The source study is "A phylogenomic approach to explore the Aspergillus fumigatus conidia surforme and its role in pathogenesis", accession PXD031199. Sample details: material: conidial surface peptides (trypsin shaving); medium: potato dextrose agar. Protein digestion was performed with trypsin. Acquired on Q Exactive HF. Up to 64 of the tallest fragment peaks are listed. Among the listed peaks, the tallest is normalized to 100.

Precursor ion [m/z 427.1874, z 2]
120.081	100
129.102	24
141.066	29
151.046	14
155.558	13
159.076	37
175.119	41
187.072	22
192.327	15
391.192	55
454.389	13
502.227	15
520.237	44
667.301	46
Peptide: DAFEDTR (uncertain); else GEFESER (outside chance)
Peak identities (first sequence): 120.08 [Imm-F], 159.08 [a2], 175.12 [y1], 187.07 [b2], 391.19 [y3], 502.23 [y4-H2O], 520.24 [y4], 667.30 [y5]